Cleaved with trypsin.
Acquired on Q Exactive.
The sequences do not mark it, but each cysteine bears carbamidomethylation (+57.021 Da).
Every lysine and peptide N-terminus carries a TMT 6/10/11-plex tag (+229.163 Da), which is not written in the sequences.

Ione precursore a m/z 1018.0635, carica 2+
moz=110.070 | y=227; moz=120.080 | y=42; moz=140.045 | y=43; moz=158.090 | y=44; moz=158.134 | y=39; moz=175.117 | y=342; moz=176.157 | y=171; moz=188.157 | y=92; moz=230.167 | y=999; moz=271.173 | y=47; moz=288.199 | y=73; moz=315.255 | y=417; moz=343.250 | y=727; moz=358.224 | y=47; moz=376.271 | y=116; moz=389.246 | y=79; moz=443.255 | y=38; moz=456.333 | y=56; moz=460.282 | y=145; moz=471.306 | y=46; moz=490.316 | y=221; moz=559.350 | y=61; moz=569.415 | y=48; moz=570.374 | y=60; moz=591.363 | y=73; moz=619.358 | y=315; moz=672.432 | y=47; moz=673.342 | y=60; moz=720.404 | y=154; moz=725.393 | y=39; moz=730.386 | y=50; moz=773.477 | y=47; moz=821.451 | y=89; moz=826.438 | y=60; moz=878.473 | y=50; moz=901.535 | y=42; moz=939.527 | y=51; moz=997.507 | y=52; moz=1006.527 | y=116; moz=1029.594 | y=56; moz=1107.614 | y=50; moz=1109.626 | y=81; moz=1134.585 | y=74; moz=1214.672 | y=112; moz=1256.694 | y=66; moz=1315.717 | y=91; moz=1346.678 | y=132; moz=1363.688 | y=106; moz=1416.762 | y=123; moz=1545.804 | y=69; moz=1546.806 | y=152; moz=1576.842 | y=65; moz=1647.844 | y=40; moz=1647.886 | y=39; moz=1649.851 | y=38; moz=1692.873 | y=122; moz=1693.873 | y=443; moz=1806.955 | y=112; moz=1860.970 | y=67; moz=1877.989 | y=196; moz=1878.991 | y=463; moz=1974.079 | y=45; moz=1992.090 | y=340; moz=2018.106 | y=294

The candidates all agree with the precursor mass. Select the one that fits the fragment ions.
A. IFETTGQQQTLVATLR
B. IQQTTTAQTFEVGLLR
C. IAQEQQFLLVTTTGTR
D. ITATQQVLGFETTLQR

Best fit: A

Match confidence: 0.99
Labelled peaks:
mz,ion
230.167,cleaved tag
343.250,b1
315.255,a1
175.117,y1
619.358,b3
490.316,b2
720.404,b4
460.282,y4
1416.762,y13
1692.873,y15
1006.527,b7
1214.672,y11
1363.688,b10
1315.717,y12
821.451,b5
389.246,y3
1134.585,b8
591.363,a3
288.199,y2
1545.804,y14
559.350,y5
1029.594,y9
878.473,b6
672.432,y6
773.477,y7
271.173,y2-NH3
158.090,y1-NH3
901.535,y8
120.080,F immonium
443.255,y4-NH3